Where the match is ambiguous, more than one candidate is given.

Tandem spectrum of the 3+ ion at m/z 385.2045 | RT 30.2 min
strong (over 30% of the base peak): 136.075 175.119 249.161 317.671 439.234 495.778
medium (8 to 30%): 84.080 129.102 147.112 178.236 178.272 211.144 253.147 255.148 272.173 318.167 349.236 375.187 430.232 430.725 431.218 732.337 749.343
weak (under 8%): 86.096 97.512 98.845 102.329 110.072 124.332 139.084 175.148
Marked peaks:
175.12	y1+
253.15	y4++
317.67	y5++
375.19	y6++
439.23	y7++
495.78	y8++
732.34	y6-NH3+
430.23	y7-H2O++
430.73	y7-NH3++
249.16	a2+
86.10	imm(L/I)
136.08	imm(Y)
Likeliest peptide: YIKDESSRR [99%]
Mods: none | Theoretical neutral mass: 1152.5887 Da | Precursor error: +2.5 ppm | Share of listed intensity explained: 74% | Bonds covered: 6 of 8 | Stretches of unproven order: S6-R8

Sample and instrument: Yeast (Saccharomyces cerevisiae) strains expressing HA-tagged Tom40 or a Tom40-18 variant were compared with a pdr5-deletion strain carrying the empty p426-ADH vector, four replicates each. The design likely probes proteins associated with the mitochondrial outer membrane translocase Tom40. Sample details: organism: Saccharomyces cerevisiae. The protease here was trypsin. The experiment used HCD for fragmentation.